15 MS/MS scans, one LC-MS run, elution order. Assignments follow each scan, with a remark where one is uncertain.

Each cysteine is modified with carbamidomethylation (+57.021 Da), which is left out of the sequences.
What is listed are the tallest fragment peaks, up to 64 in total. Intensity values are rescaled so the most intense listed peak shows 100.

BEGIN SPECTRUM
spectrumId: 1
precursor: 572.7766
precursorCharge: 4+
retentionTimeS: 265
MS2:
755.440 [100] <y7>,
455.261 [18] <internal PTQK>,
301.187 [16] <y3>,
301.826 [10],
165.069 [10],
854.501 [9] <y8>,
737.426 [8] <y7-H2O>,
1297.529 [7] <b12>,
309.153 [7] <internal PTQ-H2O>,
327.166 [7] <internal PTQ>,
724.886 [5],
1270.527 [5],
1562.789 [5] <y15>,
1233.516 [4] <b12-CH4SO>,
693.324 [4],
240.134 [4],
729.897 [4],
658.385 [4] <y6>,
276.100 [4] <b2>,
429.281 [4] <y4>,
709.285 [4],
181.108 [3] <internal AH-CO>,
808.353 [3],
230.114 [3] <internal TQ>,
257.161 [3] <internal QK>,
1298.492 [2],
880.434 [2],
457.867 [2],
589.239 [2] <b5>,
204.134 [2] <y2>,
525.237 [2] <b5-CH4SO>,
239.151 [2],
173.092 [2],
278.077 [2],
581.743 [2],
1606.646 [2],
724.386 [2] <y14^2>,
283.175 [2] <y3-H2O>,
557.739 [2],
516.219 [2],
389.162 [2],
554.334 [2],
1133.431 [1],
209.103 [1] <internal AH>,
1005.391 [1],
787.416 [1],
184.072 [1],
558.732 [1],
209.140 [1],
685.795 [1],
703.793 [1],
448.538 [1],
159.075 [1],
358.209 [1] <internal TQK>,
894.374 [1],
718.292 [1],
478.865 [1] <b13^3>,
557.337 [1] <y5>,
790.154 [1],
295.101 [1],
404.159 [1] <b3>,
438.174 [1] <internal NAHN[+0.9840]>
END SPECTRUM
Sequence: M[+15.9949]QQNAHN[+0.9840]GEAQAHVPTQKPGK, high

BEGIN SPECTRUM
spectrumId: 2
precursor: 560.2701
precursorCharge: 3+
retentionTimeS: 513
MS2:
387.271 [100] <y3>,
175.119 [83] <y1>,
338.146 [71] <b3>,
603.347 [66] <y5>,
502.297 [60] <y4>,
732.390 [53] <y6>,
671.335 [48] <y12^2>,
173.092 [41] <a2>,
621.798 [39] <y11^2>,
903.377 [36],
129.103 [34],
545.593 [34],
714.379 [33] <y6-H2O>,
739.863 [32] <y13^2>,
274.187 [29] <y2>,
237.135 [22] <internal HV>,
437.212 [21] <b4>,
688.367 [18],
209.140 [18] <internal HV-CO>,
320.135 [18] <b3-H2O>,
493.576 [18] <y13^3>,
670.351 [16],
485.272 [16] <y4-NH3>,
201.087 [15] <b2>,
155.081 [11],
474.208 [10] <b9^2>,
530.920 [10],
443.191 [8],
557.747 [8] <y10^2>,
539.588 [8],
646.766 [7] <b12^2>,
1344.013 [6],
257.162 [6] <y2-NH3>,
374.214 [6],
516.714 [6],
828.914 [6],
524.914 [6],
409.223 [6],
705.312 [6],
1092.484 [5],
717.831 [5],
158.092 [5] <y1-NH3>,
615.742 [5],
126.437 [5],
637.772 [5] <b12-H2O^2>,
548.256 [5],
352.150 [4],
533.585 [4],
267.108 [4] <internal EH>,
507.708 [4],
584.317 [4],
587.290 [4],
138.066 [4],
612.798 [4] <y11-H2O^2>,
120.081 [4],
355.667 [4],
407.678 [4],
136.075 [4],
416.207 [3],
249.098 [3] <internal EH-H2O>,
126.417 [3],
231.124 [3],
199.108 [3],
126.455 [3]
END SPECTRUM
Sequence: AEHVKGTSDETDIVR plus a sodium ion in place of a proton (+21.982 Da), site not determined, high

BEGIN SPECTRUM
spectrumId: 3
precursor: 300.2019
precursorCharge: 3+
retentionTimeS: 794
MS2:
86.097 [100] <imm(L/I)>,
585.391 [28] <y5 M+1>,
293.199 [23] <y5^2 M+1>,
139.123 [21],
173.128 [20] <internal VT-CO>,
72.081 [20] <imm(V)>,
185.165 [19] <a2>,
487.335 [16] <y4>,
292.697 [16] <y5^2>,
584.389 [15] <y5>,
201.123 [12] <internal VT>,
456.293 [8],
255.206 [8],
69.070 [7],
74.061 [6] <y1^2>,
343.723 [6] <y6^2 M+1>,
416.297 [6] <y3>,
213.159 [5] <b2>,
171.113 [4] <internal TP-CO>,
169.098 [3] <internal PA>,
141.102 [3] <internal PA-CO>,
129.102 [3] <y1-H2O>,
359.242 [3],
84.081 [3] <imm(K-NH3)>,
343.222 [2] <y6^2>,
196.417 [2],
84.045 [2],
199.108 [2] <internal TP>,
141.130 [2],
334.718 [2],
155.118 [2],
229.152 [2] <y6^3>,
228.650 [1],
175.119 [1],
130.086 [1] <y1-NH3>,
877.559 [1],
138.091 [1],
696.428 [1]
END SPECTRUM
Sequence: IVTPALRK selected as M+1, very high

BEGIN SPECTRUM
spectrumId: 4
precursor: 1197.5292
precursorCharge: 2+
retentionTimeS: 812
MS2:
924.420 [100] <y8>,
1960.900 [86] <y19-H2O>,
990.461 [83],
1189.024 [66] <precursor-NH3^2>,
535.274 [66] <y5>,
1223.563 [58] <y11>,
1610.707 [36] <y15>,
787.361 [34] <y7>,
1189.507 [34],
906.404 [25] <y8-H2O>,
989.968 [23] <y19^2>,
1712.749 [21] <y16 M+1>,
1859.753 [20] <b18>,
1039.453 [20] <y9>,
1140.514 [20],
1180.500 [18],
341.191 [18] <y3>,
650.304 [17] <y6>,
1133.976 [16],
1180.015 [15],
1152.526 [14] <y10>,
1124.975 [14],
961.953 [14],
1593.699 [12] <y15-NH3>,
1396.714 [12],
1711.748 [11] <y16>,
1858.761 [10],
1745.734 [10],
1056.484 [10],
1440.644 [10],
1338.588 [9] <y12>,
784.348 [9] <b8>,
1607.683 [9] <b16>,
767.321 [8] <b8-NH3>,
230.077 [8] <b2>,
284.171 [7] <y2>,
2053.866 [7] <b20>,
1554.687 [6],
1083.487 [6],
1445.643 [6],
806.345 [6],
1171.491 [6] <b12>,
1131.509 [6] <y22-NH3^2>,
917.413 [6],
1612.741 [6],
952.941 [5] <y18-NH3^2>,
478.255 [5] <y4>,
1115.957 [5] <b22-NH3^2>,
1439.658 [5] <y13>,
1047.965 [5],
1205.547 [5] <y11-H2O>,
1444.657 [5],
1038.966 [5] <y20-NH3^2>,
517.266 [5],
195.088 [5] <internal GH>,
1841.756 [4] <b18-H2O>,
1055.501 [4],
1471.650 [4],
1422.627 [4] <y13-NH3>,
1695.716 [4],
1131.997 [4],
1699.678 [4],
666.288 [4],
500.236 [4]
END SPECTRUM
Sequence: DNAN[+0.9840]GPLTGNTDALDHHDGHGHK, moderate

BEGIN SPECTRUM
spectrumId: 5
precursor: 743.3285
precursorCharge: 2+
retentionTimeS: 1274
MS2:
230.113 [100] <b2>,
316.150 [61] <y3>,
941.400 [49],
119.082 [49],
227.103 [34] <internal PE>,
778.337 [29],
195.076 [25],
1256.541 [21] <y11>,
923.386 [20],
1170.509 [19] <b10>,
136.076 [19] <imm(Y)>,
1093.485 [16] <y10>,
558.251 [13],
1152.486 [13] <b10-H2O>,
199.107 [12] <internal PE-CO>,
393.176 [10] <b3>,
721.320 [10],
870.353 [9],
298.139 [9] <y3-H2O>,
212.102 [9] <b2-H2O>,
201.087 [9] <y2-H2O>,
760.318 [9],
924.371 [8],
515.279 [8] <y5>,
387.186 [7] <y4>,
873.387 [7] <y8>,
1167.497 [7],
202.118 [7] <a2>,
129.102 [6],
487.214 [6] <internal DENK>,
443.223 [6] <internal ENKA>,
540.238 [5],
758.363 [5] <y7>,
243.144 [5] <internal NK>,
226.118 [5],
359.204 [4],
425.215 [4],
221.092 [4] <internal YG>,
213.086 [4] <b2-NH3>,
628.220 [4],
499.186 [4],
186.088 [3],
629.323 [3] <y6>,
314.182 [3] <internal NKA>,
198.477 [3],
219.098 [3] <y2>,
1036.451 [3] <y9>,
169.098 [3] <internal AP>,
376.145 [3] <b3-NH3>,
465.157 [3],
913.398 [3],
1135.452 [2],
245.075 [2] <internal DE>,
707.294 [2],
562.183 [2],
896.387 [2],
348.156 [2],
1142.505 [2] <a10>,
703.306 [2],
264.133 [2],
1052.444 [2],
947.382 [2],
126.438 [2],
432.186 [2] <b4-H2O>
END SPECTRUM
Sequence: TQYGYDENKAPEA, very high

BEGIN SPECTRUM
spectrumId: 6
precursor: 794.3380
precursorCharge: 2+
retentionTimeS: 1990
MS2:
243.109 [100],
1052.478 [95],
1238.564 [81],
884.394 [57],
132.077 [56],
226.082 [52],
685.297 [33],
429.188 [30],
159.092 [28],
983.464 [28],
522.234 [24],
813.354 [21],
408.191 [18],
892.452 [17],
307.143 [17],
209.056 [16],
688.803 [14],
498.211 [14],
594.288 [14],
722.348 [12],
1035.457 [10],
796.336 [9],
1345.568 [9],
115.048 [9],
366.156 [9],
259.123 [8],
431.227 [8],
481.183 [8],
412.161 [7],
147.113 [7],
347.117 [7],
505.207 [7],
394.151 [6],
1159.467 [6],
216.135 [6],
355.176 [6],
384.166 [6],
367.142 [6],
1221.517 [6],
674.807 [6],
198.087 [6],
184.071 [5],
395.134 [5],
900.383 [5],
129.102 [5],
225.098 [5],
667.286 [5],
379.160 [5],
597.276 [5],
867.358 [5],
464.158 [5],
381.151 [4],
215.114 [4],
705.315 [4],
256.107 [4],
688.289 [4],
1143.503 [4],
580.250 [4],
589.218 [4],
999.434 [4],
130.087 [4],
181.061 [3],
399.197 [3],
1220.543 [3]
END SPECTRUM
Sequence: no confident match

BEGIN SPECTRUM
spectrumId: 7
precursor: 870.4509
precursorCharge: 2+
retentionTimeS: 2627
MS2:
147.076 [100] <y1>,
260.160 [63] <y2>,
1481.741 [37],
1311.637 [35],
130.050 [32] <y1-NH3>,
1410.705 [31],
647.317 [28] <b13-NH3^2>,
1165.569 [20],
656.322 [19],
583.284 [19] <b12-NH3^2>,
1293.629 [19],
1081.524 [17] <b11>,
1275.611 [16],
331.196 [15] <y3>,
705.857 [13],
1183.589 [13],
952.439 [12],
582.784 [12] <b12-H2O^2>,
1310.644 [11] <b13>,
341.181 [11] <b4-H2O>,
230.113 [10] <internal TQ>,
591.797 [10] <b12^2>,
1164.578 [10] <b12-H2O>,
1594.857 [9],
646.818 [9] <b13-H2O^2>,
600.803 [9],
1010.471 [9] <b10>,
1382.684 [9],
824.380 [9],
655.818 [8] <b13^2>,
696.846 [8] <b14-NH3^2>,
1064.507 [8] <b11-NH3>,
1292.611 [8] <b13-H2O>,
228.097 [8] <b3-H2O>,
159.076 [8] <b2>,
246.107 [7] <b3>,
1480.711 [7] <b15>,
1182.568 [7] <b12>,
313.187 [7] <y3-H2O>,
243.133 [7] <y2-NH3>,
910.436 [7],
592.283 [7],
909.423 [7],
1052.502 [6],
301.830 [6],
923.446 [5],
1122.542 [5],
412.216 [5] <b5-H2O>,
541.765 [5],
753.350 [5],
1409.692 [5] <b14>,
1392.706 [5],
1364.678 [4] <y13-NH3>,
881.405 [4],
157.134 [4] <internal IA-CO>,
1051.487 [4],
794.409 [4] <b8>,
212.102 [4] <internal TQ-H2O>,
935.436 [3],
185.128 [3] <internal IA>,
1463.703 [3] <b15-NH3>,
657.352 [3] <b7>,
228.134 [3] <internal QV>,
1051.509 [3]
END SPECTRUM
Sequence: SASIAQVHDTATQVALQ, very high

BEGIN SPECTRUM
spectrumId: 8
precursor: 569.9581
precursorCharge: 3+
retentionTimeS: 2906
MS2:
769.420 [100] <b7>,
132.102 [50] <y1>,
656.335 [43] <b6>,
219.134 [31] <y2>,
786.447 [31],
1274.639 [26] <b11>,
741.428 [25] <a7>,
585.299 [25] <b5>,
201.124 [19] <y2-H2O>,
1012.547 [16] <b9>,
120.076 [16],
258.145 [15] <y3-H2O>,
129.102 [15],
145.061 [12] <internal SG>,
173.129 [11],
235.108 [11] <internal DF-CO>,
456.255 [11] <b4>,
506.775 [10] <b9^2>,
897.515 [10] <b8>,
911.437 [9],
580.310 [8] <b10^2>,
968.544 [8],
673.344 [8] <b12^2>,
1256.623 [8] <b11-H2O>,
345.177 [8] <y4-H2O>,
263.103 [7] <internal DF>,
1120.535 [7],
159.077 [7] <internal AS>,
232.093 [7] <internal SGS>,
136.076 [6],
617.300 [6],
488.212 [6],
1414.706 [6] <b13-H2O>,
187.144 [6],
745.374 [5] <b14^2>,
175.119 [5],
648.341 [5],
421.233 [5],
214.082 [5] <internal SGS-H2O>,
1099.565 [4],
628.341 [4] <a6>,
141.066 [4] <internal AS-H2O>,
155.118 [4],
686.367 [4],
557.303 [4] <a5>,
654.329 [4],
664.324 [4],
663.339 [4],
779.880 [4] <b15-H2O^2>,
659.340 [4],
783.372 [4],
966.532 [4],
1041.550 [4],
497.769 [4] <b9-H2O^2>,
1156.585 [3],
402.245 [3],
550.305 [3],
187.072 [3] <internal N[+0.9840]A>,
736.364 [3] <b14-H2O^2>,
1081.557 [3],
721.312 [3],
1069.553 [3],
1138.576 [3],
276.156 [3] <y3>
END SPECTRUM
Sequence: ARVEEALKDFN[+0.9840]ASGSL, very high

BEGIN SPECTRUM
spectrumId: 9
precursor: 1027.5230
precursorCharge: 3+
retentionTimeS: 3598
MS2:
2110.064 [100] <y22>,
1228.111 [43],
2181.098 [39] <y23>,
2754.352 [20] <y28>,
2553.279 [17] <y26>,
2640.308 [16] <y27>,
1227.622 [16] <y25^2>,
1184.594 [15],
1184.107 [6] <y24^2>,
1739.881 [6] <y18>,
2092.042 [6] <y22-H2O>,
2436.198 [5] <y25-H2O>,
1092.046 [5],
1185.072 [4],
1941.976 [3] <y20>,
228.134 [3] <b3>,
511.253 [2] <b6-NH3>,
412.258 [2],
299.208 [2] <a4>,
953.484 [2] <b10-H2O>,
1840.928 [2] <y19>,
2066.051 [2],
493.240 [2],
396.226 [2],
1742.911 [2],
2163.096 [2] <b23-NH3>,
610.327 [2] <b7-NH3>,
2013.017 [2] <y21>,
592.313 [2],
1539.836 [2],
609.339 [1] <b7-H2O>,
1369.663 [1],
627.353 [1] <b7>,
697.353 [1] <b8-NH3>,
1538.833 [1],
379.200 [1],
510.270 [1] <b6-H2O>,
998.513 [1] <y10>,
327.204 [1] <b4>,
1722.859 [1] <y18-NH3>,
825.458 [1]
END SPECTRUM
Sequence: GLGVNSVSWAPATTPGSIVSSNPGPGSTGNRR, high

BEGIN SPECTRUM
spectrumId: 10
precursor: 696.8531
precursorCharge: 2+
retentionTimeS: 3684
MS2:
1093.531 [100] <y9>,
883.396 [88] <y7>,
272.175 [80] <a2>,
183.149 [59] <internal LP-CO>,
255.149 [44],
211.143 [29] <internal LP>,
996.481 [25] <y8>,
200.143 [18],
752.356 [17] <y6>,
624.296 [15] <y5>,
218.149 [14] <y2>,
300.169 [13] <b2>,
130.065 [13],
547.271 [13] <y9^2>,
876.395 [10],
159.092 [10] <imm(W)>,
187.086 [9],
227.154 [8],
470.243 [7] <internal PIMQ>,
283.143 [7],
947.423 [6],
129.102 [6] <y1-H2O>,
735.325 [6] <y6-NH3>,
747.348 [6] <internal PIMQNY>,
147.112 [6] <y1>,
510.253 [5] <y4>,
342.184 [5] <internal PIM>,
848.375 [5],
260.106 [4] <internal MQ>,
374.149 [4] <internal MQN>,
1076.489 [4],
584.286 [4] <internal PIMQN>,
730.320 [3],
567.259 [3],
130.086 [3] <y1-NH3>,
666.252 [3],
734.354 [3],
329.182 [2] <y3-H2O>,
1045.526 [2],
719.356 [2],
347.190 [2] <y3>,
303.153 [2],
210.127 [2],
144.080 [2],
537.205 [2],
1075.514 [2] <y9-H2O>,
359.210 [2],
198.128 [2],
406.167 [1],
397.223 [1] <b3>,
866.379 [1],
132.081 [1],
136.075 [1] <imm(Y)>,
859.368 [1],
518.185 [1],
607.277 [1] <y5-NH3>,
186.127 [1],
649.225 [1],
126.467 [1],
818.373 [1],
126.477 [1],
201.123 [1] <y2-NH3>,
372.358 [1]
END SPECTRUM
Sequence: WLPIMQNYEAK, very high

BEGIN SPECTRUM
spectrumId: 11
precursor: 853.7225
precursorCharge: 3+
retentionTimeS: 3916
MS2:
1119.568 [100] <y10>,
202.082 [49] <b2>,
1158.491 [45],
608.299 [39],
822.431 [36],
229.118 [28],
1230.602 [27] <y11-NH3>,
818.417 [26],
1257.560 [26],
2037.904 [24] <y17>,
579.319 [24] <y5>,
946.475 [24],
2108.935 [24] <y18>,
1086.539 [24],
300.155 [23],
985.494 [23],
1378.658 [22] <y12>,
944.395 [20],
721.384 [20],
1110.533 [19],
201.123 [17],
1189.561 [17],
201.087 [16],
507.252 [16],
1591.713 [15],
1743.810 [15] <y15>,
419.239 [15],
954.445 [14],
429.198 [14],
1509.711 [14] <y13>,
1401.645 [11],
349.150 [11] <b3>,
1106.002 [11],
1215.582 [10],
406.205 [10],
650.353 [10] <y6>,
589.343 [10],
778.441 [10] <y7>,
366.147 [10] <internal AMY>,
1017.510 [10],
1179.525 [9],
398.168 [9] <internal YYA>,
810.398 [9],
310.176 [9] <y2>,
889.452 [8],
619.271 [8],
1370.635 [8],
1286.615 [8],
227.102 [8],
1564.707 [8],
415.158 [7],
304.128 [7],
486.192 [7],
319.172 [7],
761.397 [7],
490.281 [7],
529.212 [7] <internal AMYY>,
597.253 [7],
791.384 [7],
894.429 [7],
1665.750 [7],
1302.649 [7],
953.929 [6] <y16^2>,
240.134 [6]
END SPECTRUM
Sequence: SNFTAMYYAMMQPEDKAPTAYK selected as M+1, very high
Probable second peptide in the scan: DLAEPEPAATYDAETYTLTTSGSR/3 at m/z 853.73, with 229.12 (b2), 300.16 (b3), 319.17 (y3), 406.21 (y4), 429.20 (b4), 507.25 (y5), 608.30 (y6), 721.38 (y7), 822.43 (y8), 985.49 (y9), 1086.54 (y10), 1215.58 (y11), 1286.62 (y12), 1401.65 (y13), 1564.71 (y14), 1665.75 (y15)

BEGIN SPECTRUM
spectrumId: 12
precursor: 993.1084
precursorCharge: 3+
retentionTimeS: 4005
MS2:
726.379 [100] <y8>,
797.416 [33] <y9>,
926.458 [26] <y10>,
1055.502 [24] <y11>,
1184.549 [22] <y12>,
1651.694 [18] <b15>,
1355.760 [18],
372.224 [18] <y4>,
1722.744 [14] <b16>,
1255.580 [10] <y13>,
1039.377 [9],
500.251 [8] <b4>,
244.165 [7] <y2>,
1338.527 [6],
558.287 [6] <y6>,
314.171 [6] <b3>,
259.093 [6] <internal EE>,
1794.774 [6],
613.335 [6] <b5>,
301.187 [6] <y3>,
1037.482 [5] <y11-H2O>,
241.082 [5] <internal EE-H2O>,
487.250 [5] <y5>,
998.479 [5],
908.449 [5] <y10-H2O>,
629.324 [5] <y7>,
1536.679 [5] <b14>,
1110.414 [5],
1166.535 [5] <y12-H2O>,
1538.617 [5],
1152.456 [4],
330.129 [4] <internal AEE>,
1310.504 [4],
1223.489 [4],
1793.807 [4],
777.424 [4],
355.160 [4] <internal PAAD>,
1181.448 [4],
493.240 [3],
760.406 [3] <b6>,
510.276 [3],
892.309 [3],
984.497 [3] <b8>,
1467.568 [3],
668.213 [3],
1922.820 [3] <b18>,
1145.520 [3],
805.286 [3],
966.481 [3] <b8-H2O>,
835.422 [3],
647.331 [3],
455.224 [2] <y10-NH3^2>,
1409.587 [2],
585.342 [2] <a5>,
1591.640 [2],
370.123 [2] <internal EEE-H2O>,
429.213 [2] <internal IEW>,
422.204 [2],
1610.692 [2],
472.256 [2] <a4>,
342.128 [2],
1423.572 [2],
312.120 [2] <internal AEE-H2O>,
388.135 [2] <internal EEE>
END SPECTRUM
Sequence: AIEWLFSHPDDD[-18.0106]GADAAEEEAPAADAGPK, very low or AIEWLFSHPD[-18.0106]DDGADAAEEEAPAADAGPK, very low or AIEWLFSHPDD[-18.0106]DGADAAEEEAPAADAGPK, very low or AIEWLFSHPDDDGAD[-18.0106]AAEEEAPAADAGPK, very low
Same sequence; the site is what is uncertain.

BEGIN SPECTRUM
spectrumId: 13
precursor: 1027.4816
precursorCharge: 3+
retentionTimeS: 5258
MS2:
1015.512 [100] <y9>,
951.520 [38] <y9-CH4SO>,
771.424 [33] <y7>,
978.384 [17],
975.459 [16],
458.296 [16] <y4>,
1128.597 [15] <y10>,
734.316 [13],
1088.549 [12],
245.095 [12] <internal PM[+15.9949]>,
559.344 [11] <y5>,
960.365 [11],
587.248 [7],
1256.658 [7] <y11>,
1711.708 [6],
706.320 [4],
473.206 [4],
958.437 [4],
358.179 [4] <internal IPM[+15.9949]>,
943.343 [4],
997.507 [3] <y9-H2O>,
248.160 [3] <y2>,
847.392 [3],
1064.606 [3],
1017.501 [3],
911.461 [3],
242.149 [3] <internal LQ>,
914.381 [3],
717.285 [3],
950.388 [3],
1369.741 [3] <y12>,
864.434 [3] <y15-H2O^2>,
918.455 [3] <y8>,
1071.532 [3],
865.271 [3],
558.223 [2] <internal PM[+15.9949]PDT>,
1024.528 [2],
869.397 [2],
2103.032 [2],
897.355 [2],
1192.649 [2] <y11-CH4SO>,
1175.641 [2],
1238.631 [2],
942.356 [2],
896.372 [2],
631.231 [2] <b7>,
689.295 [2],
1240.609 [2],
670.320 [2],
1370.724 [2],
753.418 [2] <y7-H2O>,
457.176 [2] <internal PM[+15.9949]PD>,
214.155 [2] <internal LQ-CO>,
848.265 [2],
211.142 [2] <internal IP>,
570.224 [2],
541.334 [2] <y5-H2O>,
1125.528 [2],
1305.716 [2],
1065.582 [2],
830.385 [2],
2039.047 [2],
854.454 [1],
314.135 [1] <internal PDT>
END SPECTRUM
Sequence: GESGANDSM[+31.9898]IPLMDNFLQIPM[+15.9949]PDTPLTK, very low or GESGANDSMIPLM[+31.9898]DNFLQIPM[+15.9949]PDTPLTK, very low
Same sequence; the site is what is uncertain.

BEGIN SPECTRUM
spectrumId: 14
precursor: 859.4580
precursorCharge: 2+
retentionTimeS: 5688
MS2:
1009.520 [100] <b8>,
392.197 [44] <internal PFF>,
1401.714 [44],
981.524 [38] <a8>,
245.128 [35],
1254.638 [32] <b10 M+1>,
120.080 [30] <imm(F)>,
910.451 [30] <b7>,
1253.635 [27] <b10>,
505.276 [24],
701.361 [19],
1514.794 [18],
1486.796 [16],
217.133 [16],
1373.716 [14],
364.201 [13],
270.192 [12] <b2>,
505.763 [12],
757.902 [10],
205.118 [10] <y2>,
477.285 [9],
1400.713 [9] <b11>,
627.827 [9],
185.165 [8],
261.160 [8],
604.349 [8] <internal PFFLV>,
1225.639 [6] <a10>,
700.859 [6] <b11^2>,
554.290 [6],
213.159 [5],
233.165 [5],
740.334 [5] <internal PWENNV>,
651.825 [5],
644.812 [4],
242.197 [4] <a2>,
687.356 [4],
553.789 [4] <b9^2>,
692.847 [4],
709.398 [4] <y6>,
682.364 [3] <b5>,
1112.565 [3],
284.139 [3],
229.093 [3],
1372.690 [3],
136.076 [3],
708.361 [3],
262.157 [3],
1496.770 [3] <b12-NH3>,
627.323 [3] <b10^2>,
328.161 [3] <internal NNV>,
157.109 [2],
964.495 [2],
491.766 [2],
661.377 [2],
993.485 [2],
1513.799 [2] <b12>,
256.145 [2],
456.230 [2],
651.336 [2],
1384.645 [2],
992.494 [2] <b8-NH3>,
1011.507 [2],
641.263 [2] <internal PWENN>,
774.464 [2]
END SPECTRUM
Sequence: RIPWENNVPFFLVS, very high

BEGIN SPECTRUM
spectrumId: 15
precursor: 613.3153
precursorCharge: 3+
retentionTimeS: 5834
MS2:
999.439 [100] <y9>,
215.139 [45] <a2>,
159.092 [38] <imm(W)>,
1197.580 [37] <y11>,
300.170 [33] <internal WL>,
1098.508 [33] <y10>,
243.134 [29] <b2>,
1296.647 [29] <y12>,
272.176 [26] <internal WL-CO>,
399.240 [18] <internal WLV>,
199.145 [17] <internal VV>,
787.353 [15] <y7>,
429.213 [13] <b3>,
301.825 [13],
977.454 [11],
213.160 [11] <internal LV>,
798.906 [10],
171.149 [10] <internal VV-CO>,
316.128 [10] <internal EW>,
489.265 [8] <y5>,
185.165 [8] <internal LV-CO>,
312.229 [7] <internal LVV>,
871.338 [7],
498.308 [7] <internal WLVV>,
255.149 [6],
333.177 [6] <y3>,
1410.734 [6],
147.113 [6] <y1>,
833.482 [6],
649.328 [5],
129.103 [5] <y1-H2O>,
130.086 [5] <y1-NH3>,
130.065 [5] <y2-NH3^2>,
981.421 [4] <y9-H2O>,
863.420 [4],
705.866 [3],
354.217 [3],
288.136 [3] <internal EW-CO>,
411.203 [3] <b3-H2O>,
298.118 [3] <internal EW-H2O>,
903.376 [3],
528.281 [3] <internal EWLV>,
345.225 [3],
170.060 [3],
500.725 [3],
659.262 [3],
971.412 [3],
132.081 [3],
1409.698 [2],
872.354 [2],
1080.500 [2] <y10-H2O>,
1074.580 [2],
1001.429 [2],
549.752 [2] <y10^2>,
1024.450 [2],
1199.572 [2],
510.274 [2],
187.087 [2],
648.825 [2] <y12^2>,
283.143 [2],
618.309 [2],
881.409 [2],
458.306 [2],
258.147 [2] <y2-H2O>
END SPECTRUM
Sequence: IEWLVVVPDFEGVGEK and a sodium ion in place of a proton (+21.982 Da), position not fixed by the fragments, high

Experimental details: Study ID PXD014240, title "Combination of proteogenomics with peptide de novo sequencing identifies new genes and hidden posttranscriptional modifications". Taxonomy: Sordaria macrospora. Sample details: strain: R19027 (wild type); genotype: wild type; genome: PRJNA391581; material: mycelium; time: 7 days; medium: BMM liquid medium; method: trypsin digestion, pH 8. Proteins were proteolysed with trypsin.